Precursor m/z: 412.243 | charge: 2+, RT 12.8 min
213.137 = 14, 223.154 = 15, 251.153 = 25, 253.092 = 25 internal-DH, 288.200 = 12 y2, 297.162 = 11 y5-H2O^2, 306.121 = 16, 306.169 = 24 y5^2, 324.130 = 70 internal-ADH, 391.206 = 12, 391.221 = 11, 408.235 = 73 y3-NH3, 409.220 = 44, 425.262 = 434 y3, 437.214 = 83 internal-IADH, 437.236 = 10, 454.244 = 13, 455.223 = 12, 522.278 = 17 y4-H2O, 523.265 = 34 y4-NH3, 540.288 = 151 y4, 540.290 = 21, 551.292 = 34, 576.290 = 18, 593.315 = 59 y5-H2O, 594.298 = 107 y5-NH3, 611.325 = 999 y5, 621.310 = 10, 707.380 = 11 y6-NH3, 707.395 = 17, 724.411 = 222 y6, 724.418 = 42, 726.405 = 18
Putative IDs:
1. VIADHLR [99%]
Calculated monoisotopic mass: 822.4712 Da | Explained intensity: 87% | Cleavages seen: 5 of 6 | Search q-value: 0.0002 | From protein: Alanine--tRNA ligase (alaS, Q57CU0) | Protein's organism: Brucella abortus | Residues the ladder does not order: L6-R7

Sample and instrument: The sample derives from Brucella abortus. Sample details: material: cell lysate; extract: Strep-tag affinity pull-down of MpcA (MagStrep XT beads). enzyme=trypsin. MS instrument: timsTOF Pro.